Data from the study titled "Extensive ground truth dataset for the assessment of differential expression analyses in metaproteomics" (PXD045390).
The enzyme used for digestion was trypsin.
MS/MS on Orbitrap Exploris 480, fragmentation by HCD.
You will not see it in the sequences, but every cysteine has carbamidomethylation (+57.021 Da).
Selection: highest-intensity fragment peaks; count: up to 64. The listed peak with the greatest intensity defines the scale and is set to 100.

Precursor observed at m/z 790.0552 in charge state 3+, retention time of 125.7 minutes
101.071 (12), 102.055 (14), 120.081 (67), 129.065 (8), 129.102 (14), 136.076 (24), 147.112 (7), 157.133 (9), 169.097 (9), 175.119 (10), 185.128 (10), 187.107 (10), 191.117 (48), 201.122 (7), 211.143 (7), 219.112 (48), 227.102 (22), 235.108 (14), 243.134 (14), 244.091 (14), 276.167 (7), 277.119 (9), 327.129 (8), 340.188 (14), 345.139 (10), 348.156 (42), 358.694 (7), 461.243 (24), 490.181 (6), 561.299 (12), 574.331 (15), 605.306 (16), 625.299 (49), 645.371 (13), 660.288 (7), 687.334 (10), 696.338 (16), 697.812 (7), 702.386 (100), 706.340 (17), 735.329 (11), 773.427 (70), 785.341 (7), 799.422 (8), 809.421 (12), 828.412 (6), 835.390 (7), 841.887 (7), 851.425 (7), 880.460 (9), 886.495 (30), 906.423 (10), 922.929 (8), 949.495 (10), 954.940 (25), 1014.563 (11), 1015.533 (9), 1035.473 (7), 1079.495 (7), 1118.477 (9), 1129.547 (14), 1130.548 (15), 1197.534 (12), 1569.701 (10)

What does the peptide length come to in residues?
The peptide is 24 residues long.

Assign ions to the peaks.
{"120.081": "imm. F", "136.076": "imm. Y", "175.119": "y1", "244.091": "b3", "276.167": "y2", "327.129": "b4-H2O", "345.139": "b4", "461.243": "y4", "574.331": "y5", "645.371": "y6", "702.386": "y7", "735.329": "b7", "773.427": "y8", "886.495": "y9", "1014.563": "y11", "1118.477": "b11-H2O"}

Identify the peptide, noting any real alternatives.
* DGATYNINADTFAGAIAGALNATR (prob. 99%)

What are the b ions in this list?
b3, b4 and b7.

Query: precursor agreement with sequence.
Error -0.7 ppm vs. calculated m/z 790.0558.

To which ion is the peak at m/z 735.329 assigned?
The peak at m/z 735.329 is assigned to b7, which represents the first 7 residues (DGATYNI), charge 1+.